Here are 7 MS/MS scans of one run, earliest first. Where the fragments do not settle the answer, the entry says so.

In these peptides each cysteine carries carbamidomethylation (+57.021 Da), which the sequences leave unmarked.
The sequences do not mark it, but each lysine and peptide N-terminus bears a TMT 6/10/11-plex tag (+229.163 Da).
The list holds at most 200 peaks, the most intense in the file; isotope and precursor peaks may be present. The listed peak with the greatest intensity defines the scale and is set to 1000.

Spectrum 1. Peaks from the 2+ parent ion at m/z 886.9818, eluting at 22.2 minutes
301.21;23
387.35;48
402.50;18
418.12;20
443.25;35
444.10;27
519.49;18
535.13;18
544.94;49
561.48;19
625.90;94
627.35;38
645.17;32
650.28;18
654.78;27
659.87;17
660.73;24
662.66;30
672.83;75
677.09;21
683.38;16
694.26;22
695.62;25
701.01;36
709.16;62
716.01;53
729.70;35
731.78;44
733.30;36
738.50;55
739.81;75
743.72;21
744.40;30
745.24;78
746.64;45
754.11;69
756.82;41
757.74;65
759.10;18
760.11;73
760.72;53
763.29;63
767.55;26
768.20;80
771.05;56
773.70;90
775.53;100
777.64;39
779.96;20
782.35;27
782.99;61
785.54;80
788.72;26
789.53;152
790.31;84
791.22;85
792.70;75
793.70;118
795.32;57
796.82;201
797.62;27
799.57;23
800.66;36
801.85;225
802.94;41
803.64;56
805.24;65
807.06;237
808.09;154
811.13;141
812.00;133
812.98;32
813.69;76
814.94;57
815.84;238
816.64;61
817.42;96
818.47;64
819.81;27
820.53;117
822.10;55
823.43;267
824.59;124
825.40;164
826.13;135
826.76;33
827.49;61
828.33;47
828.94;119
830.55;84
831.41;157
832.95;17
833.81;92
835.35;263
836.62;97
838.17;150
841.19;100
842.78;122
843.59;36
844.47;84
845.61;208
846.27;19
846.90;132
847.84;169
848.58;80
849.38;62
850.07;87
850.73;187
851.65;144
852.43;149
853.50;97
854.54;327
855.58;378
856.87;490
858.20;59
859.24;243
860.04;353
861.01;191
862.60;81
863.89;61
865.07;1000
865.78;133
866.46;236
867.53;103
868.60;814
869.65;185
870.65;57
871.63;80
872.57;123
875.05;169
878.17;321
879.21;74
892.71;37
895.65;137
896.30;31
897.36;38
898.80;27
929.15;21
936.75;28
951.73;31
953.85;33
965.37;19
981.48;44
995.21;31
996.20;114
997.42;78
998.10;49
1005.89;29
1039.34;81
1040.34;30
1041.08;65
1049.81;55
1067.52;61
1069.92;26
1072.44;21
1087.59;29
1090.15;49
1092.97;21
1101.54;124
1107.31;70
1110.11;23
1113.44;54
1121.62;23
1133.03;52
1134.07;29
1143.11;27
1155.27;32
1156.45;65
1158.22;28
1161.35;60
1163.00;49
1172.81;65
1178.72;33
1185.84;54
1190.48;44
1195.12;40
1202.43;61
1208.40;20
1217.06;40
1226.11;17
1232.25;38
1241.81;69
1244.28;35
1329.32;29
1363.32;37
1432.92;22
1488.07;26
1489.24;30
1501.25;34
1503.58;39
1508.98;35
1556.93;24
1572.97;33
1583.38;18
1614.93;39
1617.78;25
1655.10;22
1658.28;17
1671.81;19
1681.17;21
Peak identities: none made
Candidate peptides: not identified

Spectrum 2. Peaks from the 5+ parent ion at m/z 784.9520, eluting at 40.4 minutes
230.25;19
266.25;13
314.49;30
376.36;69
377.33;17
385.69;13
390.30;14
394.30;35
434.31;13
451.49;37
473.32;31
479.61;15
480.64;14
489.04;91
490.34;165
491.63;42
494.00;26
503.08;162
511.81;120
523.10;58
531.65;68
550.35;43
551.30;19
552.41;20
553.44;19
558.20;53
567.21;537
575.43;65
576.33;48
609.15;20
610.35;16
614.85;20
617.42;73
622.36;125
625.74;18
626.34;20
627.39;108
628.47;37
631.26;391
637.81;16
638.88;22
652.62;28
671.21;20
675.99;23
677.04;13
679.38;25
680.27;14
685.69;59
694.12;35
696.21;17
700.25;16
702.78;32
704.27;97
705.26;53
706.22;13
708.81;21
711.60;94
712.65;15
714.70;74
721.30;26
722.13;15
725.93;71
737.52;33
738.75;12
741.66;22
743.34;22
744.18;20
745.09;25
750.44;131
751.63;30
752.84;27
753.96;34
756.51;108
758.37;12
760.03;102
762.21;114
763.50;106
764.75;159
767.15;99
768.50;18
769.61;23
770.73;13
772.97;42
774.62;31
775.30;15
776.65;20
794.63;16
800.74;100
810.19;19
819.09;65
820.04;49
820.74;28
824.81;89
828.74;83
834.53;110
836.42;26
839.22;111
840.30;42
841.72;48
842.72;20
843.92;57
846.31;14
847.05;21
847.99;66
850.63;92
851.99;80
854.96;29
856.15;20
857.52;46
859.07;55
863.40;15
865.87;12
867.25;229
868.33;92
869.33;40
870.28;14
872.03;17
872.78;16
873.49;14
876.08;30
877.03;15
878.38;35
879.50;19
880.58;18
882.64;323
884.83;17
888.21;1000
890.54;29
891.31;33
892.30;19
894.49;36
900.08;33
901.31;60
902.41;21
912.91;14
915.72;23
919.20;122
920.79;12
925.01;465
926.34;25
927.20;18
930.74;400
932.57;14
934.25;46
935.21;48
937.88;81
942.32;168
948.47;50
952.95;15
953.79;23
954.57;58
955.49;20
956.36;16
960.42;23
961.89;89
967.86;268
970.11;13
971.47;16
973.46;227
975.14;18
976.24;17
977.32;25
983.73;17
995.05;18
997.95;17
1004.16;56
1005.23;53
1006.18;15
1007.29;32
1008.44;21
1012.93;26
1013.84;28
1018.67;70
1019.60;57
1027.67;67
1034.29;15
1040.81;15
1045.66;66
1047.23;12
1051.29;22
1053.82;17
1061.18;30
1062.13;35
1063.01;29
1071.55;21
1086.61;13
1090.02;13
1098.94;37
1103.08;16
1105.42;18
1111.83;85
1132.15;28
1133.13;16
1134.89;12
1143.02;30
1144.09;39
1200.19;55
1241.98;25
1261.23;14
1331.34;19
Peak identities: y1+ (376.36), y2+ (490.34), y3+ (627.39), y9++ (711.60), y18++ (1111.83), y21+++ (888.21), y23+++ (973.46), b2+ (550.35), b4+ (704.27), b5+ (867.25), b6++ (503.08), b11++ (850.63), b19+++ (800.74), b7++ or y7++ (567.21), y8++ or b8++ (631.26), y22+++ or b22+++ (930.74), y1+ isotope (377.33), b2+ isotope (551.30), y3+ isotope (628.47), b4+ isotope (705.26), b5+ isotope (868.33)
Candidate peptides:
1) CCPGYHQQPWRPGTVSSGNTCEACNCHNK	very high, 99%

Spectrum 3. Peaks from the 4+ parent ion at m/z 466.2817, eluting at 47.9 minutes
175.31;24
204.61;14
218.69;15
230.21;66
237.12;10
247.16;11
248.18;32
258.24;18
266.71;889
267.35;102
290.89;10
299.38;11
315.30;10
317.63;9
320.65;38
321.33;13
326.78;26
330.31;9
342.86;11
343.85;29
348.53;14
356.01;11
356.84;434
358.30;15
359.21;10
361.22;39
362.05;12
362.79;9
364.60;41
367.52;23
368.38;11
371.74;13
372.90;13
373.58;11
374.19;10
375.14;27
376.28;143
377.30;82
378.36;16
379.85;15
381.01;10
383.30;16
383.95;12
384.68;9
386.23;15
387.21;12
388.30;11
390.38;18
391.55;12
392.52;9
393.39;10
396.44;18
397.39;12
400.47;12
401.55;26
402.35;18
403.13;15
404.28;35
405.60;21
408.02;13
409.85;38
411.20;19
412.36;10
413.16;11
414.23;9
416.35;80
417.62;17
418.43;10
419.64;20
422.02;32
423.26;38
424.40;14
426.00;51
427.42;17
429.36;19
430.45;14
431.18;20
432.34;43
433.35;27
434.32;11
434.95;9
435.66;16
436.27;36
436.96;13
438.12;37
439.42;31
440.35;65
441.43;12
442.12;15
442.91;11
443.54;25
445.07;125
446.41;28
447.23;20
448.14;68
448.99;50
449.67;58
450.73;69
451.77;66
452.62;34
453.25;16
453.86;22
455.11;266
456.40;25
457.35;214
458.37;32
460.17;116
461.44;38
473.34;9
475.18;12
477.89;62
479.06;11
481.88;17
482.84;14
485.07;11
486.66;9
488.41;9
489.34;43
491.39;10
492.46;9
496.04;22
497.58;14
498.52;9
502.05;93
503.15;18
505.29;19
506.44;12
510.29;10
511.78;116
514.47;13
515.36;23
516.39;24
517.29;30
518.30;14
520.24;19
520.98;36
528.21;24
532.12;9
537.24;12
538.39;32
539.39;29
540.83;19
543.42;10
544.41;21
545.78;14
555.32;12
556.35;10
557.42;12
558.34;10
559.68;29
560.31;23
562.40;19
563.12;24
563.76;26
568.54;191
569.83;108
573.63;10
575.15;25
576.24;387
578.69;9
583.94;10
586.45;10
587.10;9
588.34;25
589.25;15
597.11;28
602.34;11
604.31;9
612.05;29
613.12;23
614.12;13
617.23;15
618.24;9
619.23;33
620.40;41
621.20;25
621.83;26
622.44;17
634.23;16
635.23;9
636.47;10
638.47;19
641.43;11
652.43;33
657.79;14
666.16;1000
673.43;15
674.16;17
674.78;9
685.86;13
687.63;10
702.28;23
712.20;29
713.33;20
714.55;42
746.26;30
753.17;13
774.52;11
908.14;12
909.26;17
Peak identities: none made
Candidate peptides: no reliable match

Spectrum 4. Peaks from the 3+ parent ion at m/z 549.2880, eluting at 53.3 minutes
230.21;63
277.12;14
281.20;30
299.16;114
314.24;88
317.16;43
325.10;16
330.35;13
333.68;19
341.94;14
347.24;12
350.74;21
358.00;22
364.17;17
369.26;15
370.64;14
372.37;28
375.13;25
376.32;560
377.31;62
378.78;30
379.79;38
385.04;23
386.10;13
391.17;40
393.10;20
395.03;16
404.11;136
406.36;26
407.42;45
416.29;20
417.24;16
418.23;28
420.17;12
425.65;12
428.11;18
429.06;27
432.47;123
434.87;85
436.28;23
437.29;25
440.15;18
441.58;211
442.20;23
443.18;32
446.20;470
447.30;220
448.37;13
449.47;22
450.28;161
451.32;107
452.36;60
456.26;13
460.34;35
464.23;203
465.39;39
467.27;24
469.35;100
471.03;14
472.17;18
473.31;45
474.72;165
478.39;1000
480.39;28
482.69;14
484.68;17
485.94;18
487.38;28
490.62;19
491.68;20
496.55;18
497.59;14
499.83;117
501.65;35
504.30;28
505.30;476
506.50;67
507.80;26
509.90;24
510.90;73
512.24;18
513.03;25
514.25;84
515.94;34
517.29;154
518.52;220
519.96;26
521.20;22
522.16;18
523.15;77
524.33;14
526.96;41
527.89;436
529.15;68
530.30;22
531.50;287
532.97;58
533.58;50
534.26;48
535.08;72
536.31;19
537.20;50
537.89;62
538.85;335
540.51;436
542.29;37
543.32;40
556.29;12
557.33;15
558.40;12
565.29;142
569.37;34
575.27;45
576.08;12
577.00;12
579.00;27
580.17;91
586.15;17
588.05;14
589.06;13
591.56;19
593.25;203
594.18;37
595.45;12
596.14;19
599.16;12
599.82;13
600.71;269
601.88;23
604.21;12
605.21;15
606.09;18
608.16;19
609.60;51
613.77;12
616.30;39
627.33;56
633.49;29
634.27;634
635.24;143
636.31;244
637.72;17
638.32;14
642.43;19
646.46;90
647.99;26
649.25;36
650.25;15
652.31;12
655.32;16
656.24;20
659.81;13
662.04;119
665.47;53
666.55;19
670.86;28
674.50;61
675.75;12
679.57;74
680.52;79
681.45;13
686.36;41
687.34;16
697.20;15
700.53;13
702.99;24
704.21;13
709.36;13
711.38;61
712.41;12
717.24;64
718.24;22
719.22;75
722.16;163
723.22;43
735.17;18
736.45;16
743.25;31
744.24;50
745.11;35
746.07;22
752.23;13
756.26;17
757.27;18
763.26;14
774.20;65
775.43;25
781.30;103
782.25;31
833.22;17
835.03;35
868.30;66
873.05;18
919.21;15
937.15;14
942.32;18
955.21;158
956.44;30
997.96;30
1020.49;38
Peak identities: none made
Candidate peptides: no confident match

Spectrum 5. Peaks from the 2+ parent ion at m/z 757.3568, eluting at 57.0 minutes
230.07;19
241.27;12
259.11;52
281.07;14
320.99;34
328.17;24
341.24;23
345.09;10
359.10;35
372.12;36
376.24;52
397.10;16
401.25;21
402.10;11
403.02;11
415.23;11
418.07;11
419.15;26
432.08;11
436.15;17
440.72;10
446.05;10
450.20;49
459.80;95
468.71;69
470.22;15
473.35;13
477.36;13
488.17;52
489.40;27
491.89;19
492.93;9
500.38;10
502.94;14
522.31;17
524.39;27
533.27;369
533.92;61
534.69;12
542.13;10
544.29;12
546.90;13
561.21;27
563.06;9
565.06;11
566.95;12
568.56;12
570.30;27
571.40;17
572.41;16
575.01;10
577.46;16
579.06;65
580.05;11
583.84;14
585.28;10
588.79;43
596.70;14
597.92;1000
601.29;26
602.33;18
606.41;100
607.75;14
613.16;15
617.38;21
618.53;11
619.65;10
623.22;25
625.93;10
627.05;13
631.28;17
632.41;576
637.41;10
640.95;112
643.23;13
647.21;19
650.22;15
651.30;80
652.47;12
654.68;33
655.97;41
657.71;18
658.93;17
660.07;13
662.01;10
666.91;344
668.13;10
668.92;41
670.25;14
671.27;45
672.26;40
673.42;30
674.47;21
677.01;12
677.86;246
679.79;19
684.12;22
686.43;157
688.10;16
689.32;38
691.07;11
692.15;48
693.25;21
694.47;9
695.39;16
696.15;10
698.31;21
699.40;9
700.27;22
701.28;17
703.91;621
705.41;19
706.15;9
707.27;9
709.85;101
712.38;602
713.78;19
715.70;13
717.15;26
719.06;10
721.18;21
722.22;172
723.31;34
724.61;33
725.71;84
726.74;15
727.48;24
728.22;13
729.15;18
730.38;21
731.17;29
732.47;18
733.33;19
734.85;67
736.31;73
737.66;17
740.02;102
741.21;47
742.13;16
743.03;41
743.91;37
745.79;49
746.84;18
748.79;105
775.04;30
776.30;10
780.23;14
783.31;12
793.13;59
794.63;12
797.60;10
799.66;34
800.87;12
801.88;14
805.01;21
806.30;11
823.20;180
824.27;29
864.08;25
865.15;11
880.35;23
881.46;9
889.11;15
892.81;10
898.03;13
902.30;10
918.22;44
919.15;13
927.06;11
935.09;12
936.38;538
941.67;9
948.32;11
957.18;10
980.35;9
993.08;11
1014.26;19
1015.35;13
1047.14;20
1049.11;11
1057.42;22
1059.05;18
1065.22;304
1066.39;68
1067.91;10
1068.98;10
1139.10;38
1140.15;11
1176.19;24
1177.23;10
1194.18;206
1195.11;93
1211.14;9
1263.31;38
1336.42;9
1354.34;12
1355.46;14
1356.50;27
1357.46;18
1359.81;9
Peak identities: none made
Candidate peptides: unidentified

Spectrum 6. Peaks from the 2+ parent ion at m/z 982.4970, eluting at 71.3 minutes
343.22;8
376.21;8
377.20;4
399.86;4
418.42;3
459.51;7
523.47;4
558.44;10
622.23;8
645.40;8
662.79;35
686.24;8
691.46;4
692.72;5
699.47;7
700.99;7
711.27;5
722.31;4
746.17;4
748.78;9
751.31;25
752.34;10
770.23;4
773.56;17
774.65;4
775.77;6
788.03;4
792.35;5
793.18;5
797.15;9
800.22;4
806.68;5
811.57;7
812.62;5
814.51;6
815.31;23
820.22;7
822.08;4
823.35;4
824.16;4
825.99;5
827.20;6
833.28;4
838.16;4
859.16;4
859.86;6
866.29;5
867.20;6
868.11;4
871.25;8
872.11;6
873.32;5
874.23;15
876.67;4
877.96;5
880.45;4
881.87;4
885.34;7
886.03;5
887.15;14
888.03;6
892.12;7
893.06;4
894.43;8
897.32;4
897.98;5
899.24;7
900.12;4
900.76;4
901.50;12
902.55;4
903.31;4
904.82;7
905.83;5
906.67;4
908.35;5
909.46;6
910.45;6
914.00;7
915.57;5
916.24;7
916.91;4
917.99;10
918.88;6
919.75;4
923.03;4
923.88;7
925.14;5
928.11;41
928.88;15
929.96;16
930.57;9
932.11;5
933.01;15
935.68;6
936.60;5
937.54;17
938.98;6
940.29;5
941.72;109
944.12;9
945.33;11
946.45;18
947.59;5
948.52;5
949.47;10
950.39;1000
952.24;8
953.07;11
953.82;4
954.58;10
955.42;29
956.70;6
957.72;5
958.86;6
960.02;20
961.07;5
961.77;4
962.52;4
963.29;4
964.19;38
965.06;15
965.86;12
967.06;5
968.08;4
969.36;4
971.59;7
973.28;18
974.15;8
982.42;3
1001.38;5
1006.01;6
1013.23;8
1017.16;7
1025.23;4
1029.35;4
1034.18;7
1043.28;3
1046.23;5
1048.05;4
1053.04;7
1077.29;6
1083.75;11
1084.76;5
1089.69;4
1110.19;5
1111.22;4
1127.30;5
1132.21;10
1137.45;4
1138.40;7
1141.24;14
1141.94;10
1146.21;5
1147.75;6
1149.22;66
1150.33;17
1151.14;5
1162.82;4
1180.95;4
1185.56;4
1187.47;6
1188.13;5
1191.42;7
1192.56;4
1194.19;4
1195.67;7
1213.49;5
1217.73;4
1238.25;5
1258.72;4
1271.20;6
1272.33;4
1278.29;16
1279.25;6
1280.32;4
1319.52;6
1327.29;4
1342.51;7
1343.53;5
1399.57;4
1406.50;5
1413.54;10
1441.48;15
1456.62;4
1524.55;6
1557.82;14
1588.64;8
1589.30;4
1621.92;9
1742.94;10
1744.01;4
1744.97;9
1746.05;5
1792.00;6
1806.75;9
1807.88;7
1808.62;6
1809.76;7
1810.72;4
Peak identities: y4+ (815.31), b8+ (1149.22), b8+ isotope (1150.33)
Candidate peptides:
1) LTNSQNFDEYM(+15.99)K	high, 90%

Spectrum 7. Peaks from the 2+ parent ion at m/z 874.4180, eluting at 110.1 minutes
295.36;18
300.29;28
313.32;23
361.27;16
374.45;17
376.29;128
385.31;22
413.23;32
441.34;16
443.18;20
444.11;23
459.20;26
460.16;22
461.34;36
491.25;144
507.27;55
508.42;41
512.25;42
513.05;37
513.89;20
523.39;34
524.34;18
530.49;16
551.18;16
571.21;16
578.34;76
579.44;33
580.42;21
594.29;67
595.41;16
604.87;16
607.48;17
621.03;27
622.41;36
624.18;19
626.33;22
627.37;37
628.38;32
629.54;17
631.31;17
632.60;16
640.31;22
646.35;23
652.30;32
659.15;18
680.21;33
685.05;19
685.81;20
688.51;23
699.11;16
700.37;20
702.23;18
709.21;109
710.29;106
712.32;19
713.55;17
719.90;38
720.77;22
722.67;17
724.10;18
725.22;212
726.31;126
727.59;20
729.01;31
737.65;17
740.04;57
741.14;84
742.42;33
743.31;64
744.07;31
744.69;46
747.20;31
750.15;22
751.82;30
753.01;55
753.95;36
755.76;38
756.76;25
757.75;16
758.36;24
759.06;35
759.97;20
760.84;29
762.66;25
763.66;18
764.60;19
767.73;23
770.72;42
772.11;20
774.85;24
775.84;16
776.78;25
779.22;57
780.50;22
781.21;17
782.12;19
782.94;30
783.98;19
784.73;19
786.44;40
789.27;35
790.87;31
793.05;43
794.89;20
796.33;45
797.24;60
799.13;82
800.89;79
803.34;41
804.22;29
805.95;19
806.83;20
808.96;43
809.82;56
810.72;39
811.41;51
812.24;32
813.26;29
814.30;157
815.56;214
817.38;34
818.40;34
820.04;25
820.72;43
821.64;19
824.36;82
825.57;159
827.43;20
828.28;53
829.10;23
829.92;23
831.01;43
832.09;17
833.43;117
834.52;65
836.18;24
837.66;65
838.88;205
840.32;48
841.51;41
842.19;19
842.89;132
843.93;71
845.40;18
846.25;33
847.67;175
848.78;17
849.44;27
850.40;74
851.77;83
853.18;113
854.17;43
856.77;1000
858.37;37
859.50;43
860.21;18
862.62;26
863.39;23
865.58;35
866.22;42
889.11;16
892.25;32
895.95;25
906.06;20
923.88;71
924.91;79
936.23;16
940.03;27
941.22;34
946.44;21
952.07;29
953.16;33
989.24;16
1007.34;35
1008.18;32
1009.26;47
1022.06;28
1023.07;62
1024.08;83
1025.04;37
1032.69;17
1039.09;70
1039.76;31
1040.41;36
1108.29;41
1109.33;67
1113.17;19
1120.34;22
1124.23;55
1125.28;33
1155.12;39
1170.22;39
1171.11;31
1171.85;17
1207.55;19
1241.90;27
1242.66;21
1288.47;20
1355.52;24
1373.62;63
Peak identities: none made
Candidate peptides: no peptide assigned

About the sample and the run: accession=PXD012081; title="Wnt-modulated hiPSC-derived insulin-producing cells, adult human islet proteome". Organism of origin: Homo sapiens. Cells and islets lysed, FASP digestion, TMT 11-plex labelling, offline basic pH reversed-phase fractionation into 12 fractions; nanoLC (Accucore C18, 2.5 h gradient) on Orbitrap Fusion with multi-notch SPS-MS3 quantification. The sample: run type: fraction series; material: hiPSC-derived pancreatic endocrine cells and adult pancreatic islets (mixed in TMT pool); extract: basic pH reversed-phase peptide fraction. The proteins underwent trypsin digestion. Fragmentation: CID; instrument: Orbitrap Fusion. Fragments were measured at unit resolution, so match them within 0.5 m/z.